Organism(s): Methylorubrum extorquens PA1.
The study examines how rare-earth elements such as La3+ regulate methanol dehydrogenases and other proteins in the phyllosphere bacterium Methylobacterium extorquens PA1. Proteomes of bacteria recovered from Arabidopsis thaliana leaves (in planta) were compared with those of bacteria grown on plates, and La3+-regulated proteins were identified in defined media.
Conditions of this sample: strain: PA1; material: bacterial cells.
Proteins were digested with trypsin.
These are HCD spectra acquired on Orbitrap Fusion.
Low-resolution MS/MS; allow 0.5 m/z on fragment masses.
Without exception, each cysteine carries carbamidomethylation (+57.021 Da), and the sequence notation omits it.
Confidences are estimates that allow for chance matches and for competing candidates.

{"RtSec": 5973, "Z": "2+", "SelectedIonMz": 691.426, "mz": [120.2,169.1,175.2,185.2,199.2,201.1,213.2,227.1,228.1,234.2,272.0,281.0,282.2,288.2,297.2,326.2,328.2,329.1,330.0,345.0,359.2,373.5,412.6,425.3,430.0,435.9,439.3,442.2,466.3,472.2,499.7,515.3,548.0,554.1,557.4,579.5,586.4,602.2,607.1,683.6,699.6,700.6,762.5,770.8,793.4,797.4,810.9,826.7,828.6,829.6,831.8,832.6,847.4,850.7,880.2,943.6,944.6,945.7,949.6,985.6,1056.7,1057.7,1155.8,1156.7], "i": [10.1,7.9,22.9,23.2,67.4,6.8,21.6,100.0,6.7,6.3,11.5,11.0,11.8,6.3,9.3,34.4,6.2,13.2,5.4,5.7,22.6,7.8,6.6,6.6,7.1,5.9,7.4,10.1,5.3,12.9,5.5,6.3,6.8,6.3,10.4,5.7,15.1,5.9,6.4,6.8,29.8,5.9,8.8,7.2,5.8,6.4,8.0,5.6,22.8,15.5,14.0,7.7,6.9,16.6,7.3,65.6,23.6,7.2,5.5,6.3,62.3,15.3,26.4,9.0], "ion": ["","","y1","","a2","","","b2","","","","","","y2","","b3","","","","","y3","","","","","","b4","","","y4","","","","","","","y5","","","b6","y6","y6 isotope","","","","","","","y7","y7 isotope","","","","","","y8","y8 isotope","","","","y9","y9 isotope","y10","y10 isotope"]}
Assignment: LLVLDELNIALR (confidence 99%)
Theoretical neutral mass: 1380.8341 Da; Bond coverage: 10 of 11; Observed mass: 1380.837 Da